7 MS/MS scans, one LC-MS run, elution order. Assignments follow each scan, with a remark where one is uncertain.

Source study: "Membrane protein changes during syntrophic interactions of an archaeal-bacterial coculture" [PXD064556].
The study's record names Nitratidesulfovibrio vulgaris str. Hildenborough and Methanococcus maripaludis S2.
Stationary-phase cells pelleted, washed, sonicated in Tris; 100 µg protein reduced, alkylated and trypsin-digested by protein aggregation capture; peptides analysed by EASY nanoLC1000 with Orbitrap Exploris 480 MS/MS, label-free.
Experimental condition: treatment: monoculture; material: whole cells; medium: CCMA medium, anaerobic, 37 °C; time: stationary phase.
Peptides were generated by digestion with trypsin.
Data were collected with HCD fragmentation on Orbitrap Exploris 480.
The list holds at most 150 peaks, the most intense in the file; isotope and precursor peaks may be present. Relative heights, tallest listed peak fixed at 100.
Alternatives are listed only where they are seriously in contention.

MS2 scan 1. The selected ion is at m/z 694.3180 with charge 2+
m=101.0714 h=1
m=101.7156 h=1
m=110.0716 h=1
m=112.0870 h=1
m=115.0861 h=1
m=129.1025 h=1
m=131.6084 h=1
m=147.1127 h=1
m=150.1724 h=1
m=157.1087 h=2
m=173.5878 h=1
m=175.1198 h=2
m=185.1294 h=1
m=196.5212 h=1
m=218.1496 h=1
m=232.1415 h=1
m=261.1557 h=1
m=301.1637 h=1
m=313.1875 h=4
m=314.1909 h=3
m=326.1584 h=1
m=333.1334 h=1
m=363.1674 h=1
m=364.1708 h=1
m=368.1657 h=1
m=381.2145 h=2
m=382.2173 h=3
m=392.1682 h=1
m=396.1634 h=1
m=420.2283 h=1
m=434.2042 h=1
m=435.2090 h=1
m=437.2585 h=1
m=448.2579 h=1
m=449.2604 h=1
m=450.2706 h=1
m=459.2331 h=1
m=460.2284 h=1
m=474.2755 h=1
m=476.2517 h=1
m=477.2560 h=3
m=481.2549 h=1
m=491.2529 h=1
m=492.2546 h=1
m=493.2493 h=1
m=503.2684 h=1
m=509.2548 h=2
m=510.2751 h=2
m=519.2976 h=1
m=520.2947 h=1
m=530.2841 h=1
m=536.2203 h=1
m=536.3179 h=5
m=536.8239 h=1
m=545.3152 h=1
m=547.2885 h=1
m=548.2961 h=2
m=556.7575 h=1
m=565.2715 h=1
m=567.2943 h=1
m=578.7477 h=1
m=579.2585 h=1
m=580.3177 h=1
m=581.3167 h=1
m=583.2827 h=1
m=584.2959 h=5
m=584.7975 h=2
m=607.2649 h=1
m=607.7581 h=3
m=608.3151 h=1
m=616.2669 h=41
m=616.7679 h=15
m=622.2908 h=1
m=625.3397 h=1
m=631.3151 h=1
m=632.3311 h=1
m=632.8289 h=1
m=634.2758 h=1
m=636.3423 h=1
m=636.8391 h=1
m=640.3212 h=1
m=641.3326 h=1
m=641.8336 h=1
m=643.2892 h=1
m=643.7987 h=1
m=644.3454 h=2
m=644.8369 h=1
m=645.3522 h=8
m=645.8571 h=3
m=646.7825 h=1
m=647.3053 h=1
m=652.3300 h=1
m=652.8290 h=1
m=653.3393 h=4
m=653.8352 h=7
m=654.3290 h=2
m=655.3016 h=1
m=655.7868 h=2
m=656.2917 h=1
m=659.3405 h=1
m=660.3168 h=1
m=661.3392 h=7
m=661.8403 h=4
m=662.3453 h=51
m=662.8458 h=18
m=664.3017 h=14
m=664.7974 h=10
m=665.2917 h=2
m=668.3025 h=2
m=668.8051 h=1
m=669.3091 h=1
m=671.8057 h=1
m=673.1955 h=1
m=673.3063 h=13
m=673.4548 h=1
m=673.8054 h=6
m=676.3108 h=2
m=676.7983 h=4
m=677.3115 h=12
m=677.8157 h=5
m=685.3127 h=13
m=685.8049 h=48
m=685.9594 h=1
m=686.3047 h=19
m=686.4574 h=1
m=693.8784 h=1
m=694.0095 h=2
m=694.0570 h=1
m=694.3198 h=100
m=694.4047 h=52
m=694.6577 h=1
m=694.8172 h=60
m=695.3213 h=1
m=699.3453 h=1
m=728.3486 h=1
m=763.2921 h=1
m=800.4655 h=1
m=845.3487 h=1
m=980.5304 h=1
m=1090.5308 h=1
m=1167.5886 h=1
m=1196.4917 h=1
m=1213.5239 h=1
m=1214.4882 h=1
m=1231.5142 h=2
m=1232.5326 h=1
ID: no confident match

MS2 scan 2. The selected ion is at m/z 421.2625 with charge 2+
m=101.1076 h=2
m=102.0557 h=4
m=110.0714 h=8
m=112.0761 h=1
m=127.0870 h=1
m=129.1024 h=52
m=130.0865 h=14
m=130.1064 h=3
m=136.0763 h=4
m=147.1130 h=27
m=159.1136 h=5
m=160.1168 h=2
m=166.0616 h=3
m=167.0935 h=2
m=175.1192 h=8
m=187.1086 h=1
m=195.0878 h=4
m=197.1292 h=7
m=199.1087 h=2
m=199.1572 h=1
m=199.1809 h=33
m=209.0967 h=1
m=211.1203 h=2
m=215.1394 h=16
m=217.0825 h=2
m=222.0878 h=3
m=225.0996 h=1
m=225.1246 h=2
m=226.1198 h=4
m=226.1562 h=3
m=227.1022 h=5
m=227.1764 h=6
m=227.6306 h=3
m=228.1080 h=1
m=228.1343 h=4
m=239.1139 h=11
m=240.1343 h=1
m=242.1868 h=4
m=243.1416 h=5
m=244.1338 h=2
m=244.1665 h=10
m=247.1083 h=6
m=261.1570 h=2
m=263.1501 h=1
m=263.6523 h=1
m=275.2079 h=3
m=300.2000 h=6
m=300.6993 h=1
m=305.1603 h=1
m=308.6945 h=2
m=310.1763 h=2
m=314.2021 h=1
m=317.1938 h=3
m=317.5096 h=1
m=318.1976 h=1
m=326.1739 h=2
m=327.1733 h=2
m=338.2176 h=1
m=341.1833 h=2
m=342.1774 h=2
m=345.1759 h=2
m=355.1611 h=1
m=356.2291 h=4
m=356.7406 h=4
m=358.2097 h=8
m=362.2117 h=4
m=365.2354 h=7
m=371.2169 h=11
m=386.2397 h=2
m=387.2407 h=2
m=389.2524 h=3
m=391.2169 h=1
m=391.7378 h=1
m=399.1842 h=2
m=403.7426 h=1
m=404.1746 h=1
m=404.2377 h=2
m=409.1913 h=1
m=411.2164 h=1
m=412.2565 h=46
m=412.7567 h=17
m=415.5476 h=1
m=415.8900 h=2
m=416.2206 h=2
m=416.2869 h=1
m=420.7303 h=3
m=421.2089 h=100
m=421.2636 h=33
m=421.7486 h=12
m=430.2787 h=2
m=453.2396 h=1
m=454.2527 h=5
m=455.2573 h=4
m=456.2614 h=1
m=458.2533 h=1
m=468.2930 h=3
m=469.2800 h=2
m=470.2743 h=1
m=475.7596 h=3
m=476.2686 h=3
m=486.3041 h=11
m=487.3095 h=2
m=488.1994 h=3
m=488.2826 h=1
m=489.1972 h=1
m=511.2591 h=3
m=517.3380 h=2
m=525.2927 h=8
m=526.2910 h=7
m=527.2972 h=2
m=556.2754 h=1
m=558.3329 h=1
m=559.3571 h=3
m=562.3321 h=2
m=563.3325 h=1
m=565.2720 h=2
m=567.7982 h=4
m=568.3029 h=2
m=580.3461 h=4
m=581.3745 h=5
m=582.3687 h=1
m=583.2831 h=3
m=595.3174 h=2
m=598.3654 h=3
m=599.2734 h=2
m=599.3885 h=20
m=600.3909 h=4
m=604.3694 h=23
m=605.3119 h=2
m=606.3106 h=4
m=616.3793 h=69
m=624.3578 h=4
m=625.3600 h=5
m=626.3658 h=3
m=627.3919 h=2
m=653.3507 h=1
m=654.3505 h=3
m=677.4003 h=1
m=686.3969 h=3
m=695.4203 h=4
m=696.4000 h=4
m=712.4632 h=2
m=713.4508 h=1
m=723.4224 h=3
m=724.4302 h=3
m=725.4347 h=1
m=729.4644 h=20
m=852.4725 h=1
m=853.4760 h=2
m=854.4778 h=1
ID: ELLKNPK
P(correct): 95%
Precursor mass error: +4.2 ppm
Cleavages seen: 6 of 6
Assigned peaks:
101.1076 immonium K
102.0557 a1
129.1024 y1-H2O
130.0865 y1-NH3
130.1064 y1-H2O isotope
147.1130 y1
215.1394 a2
225.1246 b2-H2O
226.1562 y2-H2O
244.1665 y2
300.2000 y5++
300.6993 y5++ isotope
341.1833 y3-NH3
356.2291 LKN internal
356.7406 y6++
358.2097 y3
412.2565 parent-H2O++
412.7567 parent-H2O++ isotope
421.2636 parent++
468.2930 y4-H2O
469.2800 y4-NH3
486.3041 y4
487.3095 y4 isotope
580.3461 b5-H2O
582.3687 y5-NH3
598.3654 b5
599.3885 y5
600.3909 y5 isotope
677.4003 b6-H2O
695.4203 b6
Further peaks fit a co-eluting peptide: IKDEKDPEVVAHAAR/4 at m/z 420.23, with y1 175.1192, b2 242.1868, y3 317.1938, y4 454.2527, y5 525.2927, y6 624.3578, y8 852.4725

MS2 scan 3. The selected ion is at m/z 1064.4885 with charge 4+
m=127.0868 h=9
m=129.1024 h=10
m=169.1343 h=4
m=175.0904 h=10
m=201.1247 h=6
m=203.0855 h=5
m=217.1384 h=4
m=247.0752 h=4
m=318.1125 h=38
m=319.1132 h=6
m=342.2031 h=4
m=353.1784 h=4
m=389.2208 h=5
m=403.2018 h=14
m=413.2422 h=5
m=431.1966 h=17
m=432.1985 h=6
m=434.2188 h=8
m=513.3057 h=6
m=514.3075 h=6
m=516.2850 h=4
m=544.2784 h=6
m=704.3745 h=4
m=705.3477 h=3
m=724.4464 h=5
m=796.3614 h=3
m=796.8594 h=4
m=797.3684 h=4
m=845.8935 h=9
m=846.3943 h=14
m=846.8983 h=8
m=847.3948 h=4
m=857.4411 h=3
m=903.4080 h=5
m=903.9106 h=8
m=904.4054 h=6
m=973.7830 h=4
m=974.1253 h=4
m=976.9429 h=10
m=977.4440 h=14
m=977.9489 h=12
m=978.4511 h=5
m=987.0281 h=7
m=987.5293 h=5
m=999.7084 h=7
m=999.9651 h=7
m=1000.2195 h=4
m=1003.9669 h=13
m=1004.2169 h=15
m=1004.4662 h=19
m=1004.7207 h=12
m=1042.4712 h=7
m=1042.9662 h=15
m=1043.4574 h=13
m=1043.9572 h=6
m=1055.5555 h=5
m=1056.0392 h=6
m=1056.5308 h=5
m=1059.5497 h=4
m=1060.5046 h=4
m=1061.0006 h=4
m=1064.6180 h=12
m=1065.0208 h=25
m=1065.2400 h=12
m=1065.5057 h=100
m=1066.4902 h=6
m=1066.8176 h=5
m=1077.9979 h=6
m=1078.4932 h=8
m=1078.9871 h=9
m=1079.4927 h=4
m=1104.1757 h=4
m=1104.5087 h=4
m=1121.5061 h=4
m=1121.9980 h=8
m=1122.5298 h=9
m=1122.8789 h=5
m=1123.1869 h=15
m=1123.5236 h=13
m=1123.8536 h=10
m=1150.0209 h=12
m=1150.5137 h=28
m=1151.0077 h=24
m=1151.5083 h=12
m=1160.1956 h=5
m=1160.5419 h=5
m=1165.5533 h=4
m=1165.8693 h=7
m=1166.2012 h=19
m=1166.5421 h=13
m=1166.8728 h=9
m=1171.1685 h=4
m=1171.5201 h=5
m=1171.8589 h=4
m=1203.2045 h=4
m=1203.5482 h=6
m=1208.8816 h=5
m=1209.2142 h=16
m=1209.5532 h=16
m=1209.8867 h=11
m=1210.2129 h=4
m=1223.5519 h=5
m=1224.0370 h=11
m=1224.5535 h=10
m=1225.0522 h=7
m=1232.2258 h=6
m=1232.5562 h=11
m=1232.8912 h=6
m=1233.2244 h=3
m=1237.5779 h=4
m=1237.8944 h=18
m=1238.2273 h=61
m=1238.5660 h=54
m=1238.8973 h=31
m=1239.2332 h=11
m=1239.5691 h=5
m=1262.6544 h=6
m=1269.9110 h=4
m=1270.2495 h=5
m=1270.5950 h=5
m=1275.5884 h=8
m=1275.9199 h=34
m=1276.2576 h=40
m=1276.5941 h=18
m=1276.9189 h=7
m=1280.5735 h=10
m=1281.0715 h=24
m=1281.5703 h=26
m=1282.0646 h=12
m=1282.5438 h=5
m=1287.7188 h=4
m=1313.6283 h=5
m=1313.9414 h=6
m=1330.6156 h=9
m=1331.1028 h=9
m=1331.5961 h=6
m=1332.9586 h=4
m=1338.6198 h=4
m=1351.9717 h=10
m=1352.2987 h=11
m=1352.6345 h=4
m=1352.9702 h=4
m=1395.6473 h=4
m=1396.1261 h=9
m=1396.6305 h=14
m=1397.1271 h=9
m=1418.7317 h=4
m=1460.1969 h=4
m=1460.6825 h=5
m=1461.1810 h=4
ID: no reliable match

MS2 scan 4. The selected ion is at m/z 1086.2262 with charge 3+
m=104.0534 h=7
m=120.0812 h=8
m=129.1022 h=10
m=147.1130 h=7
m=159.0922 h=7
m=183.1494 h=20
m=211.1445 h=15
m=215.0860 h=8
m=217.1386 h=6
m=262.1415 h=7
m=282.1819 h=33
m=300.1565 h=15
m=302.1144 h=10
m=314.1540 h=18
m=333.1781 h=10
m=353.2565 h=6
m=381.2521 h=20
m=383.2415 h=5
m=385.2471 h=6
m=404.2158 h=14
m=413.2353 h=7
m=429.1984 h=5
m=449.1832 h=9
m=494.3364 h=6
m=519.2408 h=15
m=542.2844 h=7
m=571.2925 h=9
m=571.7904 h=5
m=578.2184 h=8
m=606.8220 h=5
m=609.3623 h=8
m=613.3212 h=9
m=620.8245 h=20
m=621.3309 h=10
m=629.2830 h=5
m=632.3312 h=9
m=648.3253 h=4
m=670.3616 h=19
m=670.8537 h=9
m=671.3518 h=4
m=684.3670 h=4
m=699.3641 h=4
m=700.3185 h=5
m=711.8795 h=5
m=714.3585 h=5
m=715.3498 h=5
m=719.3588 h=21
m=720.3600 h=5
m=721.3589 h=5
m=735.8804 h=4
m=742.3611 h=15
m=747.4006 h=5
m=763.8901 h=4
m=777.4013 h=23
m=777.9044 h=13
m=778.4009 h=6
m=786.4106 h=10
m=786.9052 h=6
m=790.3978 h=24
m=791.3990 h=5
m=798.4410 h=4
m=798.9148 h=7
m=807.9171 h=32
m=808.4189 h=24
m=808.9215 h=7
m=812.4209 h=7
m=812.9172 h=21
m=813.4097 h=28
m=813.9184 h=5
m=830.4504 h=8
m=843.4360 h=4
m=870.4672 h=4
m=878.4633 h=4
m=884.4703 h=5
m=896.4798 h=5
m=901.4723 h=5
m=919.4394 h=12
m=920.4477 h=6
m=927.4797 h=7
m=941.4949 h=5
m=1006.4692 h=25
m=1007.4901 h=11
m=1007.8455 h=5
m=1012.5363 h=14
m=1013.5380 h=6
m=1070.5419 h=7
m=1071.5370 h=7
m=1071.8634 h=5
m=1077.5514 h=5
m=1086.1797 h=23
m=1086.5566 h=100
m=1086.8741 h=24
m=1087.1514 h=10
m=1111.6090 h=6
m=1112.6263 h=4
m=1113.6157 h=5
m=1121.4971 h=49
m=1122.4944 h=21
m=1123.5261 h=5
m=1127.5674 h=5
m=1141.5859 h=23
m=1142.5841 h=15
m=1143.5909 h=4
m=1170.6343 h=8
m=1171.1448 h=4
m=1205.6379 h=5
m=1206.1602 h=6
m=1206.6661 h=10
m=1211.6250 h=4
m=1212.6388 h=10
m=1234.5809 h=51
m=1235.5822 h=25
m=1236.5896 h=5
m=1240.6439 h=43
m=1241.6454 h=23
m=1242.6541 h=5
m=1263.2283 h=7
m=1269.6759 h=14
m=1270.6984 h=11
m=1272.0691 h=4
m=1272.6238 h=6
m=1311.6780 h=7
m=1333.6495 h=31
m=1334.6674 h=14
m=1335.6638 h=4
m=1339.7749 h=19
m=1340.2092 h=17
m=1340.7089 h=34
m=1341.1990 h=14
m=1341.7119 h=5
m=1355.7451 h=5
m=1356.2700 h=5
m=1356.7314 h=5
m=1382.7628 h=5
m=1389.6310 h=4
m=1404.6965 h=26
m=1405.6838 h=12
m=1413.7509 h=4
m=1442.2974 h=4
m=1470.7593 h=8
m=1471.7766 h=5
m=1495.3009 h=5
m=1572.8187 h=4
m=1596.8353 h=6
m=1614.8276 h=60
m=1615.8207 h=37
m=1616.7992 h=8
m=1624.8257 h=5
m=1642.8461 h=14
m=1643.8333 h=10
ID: LADIEAEAKEAVVMTAPIAVLDSEASLDAADK
P(correct): 99%
Precursor mass error: +4.2 ppm
Cleavages seen: 28 of 31
Assigned peaks:
104.0534 immonium M
129.1022 y1-H2O
147.1130 y1
183.1494 PI-CO internal
211.1445 PI internal
262.1415 y2
282.1819 API internal
300.1565 b3
333.1781 y3
381.2521 PIAV internal
385.2471 a4
404.2158 y4
413.2353 b4
429.1984 ADIE internal
494.3364 PIAVL internal
519.2408 y5
542.2844 b5
571.2925 b11++
571.7904 b11++ isotope
609.3623 PIAVLD internal
613.3212 b6
620.8245 b12++
621.3309 b12++ isotope
632.3312 y6
670.3616 b13++
719.3588 y7
720.3600 y7 isotope
735.8804 b14++
742.3611 b7
777.4013 b15-H2O++
777.9044 b15-H2O++ isotope
778.4009 b15-H2O++ 2nd isotope
786.4106 b15++
786.9052 b15++ isotope
790.3978 y8
791.3990 y8 isotope
798.9148 y16-H2O++
807.9171 y16++
808.4189 y16++ isotope
808.9215 y16++ 2nd isotope
812.9172 b16-H2O++
813.4097 b8
843.4360 y17++
919.4394 y9
920.4477 y9 isotope
941.4949 b9
1006.4692 y10
1070.5419 b10
1071.5370 b10 isotope
1121.4971 y11
1122.4944 y11 isotope
1141.5859 b11
1142.5841 b11 isotope
1143.5909 b11 2nd isotope
1234.5809 y12
1235.5822 y12 isotope
1236.5896 y12 2nd isotope
1240.6439 b12
1241.6454 b12 isotope
1242.6541 b12 2nd isotope
1269.6759 b25++
1333.6495 y13
1404.6965 y14
1470.7593 b14
1596.8353 y16-H2O
1614.8276 y16
1615.8207 y16 isotope
1624.8257 b16-H2O
1642.8461 b16
Further peaks fit a co-eluting peptide: WDFEPTAAAGDEVITGDVIGTVQETASIVHK/3 at m/z 1086.21, with b2 302.1144, y3 383.2415, b3 449.1832, y10 1111.6090, y13 1382.7628

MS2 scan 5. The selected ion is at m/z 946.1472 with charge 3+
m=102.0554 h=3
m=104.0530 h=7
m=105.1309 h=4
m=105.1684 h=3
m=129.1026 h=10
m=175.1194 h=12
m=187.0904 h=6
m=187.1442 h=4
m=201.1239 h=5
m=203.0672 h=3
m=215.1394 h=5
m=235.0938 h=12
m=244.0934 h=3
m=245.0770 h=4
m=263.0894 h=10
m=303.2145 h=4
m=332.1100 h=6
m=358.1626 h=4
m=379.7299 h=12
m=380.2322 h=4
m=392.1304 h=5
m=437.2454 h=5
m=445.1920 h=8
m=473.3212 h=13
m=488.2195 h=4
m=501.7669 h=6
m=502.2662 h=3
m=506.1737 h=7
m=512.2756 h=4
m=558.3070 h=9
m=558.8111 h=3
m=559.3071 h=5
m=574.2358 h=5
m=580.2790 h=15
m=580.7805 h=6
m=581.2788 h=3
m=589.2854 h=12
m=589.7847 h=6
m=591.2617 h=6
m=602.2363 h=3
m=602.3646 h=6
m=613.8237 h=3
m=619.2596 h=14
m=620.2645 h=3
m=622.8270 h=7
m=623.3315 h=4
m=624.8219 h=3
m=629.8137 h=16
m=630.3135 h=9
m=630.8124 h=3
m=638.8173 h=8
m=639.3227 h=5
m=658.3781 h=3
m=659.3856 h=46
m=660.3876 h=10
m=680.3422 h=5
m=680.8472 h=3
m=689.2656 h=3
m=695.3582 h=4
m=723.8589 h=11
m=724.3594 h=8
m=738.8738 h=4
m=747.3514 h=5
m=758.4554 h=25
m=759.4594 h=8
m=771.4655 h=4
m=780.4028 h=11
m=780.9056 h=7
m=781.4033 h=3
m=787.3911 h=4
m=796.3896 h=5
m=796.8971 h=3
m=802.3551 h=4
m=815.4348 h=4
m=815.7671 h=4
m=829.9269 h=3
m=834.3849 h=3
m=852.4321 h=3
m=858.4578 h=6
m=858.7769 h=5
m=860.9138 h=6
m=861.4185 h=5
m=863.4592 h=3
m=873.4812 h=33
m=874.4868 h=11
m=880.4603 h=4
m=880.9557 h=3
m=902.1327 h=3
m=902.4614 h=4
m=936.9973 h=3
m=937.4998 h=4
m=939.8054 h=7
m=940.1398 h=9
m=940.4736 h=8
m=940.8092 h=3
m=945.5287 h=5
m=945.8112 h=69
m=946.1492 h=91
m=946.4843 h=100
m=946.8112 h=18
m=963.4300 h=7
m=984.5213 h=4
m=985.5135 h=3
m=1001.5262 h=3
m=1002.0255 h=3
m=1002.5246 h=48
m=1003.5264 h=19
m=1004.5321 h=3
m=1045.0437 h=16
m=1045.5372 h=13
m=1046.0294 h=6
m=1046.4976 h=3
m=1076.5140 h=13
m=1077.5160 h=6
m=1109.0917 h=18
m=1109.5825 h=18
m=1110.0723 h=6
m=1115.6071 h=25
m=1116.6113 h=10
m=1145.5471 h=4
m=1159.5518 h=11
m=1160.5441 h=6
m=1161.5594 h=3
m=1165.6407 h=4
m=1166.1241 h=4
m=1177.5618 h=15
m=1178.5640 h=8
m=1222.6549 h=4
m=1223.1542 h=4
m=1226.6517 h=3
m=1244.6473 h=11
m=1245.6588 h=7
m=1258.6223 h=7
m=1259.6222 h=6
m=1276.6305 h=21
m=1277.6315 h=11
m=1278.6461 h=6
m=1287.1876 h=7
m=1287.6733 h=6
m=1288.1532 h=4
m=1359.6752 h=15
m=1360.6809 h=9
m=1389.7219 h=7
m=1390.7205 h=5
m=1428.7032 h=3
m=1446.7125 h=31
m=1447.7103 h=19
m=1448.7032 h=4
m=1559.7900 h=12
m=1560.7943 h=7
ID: no confident match
Several fragments fit a peptide of similar m/z: MMENLKSEITVLSDELEDVGEGLKR/3 at m/z 945.81, with y1 175.1194, b2 263.0894, y2 303.2145, b3 392.1304, y4 473.3212, b4 506.1737, y5 602.3646, b5 619.2596, y6 659.3856, b6 747.3514, y7 758.4554, b7 834.3849, y8 873.4812, b8 963.4300, y9 1002.5246, b9 1076.5140, y10 1115.6071, b10 1177.5618, y11 1244.6473, b11 1276.6305, y12 1359.6752, y13 1446.7125, y14 1559.7900

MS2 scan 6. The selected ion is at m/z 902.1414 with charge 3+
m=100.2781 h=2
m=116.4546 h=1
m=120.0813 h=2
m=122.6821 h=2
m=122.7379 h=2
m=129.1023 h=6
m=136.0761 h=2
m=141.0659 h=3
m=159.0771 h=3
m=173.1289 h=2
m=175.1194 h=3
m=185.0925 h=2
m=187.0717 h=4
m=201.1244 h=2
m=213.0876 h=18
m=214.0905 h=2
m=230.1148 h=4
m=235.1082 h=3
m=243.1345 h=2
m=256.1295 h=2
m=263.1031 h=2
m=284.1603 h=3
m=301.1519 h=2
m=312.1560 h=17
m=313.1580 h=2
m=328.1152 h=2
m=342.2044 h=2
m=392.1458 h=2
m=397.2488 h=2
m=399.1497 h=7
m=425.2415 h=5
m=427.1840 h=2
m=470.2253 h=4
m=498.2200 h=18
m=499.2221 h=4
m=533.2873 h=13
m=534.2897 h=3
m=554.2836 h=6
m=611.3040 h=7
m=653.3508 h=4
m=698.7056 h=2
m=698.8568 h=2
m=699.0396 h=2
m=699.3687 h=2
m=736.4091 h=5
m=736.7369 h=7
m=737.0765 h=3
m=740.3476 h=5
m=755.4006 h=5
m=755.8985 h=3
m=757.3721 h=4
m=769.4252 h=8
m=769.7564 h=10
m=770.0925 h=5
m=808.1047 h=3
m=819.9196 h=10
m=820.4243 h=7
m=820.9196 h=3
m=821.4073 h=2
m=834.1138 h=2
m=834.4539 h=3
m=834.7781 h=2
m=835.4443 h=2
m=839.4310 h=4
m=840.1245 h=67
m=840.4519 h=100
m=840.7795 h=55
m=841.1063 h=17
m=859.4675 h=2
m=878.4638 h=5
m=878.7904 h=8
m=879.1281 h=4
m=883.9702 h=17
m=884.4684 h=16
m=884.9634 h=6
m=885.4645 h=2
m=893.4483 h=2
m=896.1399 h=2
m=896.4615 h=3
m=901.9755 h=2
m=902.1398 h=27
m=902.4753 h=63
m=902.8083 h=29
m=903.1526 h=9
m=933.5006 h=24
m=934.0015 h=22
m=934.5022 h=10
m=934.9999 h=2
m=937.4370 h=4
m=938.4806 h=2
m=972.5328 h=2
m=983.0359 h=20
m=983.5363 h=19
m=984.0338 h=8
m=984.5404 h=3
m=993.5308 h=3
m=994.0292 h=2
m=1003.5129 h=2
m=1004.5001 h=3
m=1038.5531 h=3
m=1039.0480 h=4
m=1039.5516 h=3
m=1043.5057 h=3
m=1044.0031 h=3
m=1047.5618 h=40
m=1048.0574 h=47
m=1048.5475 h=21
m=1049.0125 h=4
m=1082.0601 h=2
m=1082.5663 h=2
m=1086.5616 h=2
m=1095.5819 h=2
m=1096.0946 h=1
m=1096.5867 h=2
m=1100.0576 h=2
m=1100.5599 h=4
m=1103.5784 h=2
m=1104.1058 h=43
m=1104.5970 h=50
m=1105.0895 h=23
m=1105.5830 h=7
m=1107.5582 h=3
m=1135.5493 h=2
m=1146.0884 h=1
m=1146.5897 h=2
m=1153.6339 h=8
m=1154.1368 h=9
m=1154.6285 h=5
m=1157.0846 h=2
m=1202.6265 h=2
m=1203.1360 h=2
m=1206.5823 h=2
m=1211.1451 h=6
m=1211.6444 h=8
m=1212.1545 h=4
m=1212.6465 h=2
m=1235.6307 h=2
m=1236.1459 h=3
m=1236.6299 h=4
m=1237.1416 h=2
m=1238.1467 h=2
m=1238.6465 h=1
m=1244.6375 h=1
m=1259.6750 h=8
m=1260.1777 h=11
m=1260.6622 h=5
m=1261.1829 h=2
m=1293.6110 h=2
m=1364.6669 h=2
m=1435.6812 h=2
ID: unknown

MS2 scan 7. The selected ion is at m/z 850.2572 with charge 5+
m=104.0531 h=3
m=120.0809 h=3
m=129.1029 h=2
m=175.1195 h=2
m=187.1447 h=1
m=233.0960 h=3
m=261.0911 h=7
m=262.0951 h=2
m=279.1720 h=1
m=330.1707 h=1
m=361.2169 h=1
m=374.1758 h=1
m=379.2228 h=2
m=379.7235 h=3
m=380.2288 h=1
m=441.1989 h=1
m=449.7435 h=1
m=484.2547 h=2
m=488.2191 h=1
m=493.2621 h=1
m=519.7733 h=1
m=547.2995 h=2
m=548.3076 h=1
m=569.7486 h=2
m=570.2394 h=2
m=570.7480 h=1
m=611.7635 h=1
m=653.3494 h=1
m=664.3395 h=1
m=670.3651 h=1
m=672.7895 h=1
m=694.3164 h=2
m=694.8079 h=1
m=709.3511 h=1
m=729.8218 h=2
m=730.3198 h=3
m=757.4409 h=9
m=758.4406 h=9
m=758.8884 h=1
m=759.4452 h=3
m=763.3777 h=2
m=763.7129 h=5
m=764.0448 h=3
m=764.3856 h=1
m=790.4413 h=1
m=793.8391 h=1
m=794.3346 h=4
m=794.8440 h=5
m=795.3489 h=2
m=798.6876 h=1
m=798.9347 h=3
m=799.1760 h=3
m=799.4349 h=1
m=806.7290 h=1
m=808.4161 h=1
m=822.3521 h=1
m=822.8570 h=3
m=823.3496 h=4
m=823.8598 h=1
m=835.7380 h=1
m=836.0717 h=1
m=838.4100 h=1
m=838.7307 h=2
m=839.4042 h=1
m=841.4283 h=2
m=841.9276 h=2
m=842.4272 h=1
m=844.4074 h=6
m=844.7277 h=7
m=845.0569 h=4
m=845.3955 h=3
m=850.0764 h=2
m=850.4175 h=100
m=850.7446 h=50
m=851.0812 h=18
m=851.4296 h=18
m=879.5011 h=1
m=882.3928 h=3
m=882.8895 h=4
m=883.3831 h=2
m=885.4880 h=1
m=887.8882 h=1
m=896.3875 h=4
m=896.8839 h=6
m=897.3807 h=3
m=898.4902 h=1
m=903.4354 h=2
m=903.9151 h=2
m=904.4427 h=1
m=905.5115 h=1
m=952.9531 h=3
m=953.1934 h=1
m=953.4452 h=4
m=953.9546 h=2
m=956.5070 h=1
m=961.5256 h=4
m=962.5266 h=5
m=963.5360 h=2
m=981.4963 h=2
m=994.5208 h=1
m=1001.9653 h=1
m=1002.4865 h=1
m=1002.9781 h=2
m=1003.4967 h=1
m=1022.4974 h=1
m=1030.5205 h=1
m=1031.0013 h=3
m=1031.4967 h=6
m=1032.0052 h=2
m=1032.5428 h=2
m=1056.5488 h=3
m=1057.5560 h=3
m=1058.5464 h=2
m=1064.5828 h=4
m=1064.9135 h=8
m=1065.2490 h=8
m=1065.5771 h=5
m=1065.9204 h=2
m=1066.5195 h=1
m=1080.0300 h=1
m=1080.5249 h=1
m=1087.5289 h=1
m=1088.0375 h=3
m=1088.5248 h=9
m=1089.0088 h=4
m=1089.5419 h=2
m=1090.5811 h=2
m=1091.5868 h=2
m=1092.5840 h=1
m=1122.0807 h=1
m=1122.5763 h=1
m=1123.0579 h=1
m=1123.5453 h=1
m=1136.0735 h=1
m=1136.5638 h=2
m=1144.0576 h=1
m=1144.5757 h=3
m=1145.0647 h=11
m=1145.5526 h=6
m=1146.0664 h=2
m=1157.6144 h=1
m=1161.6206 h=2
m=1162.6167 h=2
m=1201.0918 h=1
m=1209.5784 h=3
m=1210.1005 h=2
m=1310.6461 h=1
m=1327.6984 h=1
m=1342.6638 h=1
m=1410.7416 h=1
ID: unassigned